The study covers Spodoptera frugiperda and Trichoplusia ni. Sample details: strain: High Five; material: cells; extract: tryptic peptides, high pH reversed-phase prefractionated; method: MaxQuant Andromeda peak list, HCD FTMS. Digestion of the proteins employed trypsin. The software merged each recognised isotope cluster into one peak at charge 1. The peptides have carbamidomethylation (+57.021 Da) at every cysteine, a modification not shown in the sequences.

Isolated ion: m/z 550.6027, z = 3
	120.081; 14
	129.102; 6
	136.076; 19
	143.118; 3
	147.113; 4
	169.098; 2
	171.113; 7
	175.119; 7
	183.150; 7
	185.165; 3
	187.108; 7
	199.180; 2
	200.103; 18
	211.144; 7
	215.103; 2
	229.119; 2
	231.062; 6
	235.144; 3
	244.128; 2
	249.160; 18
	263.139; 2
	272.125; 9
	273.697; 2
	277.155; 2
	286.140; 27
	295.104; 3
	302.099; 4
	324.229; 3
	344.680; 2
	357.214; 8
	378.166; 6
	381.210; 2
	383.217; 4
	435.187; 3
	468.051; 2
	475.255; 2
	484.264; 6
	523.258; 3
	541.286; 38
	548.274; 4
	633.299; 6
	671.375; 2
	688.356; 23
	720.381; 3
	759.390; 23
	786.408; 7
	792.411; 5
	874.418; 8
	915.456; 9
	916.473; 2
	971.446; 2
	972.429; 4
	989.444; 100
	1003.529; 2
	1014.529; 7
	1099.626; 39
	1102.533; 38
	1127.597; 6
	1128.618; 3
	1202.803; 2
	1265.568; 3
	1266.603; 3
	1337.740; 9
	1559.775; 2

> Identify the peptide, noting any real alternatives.
LGDVYIN[Deamidated]DAFGTAHR
Assignment confidence: 0.99

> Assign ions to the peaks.
175.119 = y1 | 383.217 = y3 | 484.264 = y4 | 541.286 = y5 | 688.356 = y6 | 344.680 = y6++ | 759.390 = y7 | 874.418 = y8 | 989.444 = y9 | 1102.533 = y10 | 633.299 = y11++ | 171.113 = b2 | 286.140 = b3 | 548.274 = b5 | 143.118 = a2 | 187.108 = int(DV-CO) | 215.103 = int(DV) | 229.119 = int(IN[Deamidated]) | 231.062 = int(N[Deamidated]D) | 235.144 = int(VY-CO) | 249.160 = int(YI-CO) | 263.139 = int(VY) | 272.125 = int(GDV) | 277.155 = int(YI) | 302.099 = int(N[Deamidated]DA) | 378.166 = int(DVY) | 435.187 = int(GDVY) | 120.081 = immonium F | 136.076 = immonium Y

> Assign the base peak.
The ion observed at m/z 989.444 is y9. It represents the last 9 residues (NDAFGTAHR), charge 1+.

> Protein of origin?
Phosphoglycerate kinase (LOC118262502, A0A0K2CTV7, Spodoptera frugiperda), residues 155 to 169 (shared; other genes: 1).